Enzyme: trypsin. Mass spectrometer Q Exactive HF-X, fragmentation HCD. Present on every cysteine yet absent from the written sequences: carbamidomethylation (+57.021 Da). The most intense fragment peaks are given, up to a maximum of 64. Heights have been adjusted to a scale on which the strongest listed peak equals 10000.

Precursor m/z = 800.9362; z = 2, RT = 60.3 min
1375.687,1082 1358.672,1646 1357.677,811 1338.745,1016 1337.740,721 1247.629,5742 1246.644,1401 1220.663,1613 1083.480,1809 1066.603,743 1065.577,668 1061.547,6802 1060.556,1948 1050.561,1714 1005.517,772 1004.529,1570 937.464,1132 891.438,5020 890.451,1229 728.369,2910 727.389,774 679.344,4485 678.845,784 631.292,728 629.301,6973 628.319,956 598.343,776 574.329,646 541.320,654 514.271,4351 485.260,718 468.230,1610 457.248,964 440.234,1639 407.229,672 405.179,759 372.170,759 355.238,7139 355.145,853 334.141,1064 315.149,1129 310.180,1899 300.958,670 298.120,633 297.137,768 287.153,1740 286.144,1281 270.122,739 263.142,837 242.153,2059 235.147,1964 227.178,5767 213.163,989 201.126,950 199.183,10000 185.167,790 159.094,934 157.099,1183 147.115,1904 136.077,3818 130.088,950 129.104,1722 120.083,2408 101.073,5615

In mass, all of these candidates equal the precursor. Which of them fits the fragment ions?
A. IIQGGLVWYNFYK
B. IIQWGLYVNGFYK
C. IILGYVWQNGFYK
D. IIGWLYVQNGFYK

B, peptide IIQWGLYVNGFYK. Matched b and y ions by option: 6 for A, 13 for B, 7 for C and 6 for D.

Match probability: 90%
Labelled peaks: 147.115 -> y1, 310.180 -> y2, 457.248 -> y3, 514.271 -> y4, 628.319 -> y5, 727.389 -> y6, 890.451 -> y7, 1060.556 -> y9, 1246.644 -> y10, 227.178 -> b2, 355.238 -> b3, 541.320 -> b4, 598.343 -> b5, 129.104 -> y1-H2O, 130.088 -> y1-NH3, 1357.677 -> y11-NH3, 679.344 -> y11-NH3++, 199.183 -> a2, 235.147 -> internal-YV-CO, 242.153 -> internal-IQ, 263.142 -> internal-YV, 287.153 -> internal-QW-CO, 315.149 -> internal-QW, 372.170 -> internal-QWG, 485.260 -> internal-IQWG, 101.073 -> imm. Q, 120.083 -> imm. F, 136.077 -> imm. Y, 159.094 -> imm. W